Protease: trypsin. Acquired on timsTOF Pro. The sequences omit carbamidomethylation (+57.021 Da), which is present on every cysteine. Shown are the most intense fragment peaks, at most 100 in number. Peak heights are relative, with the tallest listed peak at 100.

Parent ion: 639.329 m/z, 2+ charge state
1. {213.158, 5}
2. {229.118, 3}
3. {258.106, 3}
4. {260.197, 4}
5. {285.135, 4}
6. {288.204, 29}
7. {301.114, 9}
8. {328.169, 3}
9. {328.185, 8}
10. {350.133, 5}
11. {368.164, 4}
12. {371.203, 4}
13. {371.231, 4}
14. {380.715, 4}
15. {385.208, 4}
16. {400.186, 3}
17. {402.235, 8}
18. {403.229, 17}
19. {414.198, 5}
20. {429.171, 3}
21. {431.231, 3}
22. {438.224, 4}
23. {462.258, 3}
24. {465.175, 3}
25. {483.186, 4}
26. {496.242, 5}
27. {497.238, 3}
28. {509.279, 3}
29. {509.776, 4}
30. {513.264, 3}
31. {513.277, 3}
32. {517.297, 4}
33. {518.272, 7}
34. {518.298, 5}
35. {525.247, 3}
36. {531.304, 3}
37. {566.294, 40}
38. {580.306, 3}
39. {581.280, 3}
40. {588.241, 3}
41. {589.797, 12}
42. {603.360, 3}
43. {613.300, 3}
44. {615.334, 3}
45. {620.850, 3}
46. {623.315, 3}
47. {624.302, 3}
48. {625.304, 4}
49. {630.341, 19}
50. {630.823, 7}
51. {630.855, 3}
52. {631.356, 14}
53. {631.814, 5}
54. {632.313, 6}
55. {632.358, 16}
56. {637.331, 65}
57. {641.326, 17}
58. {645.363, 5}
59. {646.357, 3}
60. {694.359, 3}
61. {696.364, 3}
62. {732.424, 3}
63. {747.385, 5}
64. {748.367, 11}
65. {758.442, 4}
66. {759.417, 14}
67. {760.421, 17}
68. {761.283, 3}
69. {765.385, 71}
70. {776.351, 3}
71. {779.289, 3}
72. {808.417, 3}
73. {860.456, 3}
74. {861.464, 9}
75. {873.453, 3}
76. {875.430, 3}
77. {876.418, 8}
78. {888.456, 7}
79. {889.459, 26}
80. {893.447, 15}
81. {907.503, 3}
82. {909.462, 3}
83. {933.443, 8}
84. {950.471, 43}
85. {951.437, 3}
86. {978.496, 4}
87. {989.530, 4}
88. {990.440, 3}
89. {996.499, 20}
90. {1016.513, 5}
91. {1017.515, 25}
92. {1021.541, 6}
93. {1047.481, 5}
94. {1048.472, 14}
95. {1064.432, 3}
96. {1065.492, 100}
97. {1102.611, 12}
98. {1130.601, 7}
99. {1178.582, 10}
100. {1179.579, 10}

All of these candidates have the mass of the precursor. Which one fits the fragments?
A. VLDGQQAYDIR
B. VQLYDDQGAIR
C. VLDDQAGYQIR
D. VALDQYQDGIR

Choice A, VLDGQQAYDIR. Looking at matched b and y ions, we get 17 for A, 4 for B, 8 for C and 5 for D.

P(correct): 0.99
Interpreted peaks: y2 (288.20), y3 (403.23), y4 (566.29), y5 (637.33), y6 (765.39), y7 (893.45), y8 (950.47), y9 (1065.49), y10 (1178.58), y10++ (589.80), b2 (213.16), b3 (328.19), b4 (385.21), b5 (513.26), b6 (641.33), b8 (875.43), b9 (990.44), y6-H2O (747.39), y6-NH3 (748.37), y7-NH3 (876.42), y7-H2O++ (438.22), y8-NH3 (933.44), y9-H2O (1047.48), y9-NH3 (1048.47), y10-NH3++ (581.28), b5-NH3 (496.24), b6-H2O (623.32), b6-NH3 (624.30), b7-H2O (694.36), prec-NH3++ (630.82), int. LD (229.12), int. DGQ (301.11), int. AYD (350.13), int. LDGQ (414.20), int. DGQQ (429.17), y10 isotope (1179.58)
Likely also present: VRDFLQEQLK [z=2] - y2 (260.20), b3 (371.20), y4 (517.30), b4 (518.27), b5 (631.36), y6 (758.44), b6 (759.42), b7 (888.46), b8 (1016.51)